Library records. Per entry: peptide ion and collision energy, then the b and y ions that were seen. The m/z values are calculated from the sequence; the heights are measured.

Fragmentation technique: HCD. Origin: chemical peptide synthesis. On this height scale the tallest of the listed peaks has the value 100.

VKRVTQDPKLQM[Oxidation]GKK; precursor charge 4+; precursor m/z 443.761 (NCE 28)
<peaks>
147.113(9) y1
315.857(15) y8+++
356.727(2) b6++
360.707(2) y6++
414.240(100) b7++
424.755(4) y7++
473.281(93) y8++
515.624(7) y13+++
530.795(2) y9++
542.643(4) b14+++
558.322(15) y14+++
720.407(4) y6
827.473(7) b7
</peaks>

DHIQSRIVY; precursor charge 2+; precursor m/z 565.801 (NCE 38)
<peaks>
182.081(4) y1
253.093(100) b2
281.150(2) y2
366.177(12) b3
369.188(19) b6++
425.730(4) b7++
475.264(1) b8++
494.236(2) b4
508.288(3) y8++
550.335(2) y4
637.367(9) y5
737.369(2) b6
765.425(31) y6
878.509(30) y7
</peaks>

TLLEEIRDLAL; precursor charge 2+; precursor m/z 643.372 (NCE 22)
<peaks>
132.102(23) y1
203.139(43) y2
215.139(79) b2
328.223(22) b3
457.266(11) b4
485.764(20) b8++
536.306(32) y9++
542.306(47) b9++
577.824(71) b10++
586.308(9) b5
587.351(23) y5
700.435(18) y6
829.478(26) y7
855.493(8) b7
958.520(58) y8
970.520(20) b8
1071.604(100) y9
1083.604(53) b9
1154.642(25) b10
</peaks>

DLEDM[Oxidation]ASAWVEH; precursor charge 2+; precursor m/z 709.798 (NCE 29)
<peaks>
156.077(75) y1
229.118(100) b2
285.119(55) y2
358.161(21) b3
384.188(59) y3
473.188(22) b4
473.708(8) y8++
531.221(6) y9++
570.267(53) y4
595.743(5) y10++
620.223(9) b5
641.304(49) y5
652.285(3) y11++
691.260(8) b6
728.336(85) y6
778.292(4) b7
799.373(64) y7
849.329(3) b8
946.409(25) y8
1035.409(3) b9
1061.436(51) y9
1190.478(25) y10
</peaks>